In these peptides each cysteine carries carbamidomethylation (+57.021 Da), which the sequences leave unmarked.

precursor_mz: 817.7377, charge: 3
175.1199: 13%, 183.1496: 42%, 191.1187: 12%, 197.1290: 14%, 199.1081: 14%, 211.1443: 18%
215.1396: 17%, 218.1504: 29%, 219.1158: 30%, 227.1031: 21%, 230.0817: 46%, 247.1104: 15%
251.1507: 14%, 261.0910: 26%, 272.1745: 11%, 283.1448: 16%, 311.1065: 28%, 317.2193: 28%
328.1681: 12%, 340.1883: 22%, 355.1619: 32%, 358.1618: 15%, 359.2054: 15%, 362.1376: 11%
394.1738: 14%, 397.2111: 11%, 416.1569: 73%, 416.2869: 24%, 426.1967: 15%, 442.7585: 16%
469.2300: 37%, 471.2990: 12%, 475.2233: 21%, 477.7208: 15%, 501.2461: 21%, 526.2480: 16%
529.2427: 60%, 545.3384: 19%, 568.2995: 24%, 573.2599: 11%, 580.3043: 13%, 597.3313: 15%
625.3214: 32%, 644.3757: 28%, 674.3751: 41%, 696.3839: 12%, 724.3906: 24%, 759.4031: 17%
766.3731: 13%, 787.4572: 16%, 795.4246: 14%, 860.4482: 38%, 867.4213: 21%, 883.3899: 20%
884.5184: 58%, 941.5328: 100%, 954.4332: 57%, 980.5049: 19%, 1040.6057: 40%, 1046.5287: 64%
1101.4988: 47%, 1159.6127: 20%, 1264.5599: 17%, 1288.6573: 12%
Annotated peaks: 218.1504 is y2+ +AK; 317.2193 is y3+ +V; 416.2869 is y4+ +V; 674.3751 is y6+ +EE; 787.4572 is y7+ +I; 884.5184 is y8+ +P; 442.7585 is y8++; 941.5328 is y9+ +G; 1040.6057 is y10+ +V; 416.1569 is b3+ +YDH; 529.2427 is b4+ +L; 883.3899 is b7+ +PEQ; 954.4332 is b8+ +A; 477.7208 is b8++; 1101.4988 is b9+ +F; 1264.5599 is b10+ +Y; 261.0910 is b2-H2O+; 501.2461 is a4+; 183.1496 is int. LP-CO; 199.1081 is int. PE-CO; 211.1443 is int. LP; 219.1158 is int. M(+15.99)V-CO; 227.1031 is int. PE; 247.1104 is int. M(+15.99)V; 251.1507 is int. HL; 311.1065 is int. YM(+15.99); 340.1883 is int. LPE; 355.1619 is int. PEQ; 358.1618 is int. EEV; 397.2111 is int. GPIE; 426.1967 is int. PEQA; 469.2300 is int. PIEE; 568.2995 is int. PIEEV
Possible peptides: {"YDHLPEQAFYM(+15.99)VGPIEEVVAK": "99%"}
Modifications: oxidation on M11
Chemical formula: C113H167N25O34S
Precursor mass error: +3.5 ppm
Explained intensity: 63%
Cleavages seen: 14 of 20
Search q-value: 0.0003
Protein match: ATP synthase subunit beta (atpD, A0A0K2G7Z8)
Protein positions: 452-472
Species: Nitrospira moscoviensis
Neutral mass: 2450.191 Da
Stretches of unproven order: Y1-H3, P5-Q7, A20-K21

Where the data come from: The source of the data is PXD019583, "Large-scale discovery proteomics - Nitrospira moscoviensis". Species sampled: Nitrospira moscoviensis. Sample details: strain: M-1; genome: NZ_CP011801.1; material: cells; medium: NOB mineral salts medium with nitrite; setting: membrane bioreactor, steady state; extract: membrane protein fraction (DDM solubilised). Digestion: trypsin. Spectra from Q Exactive.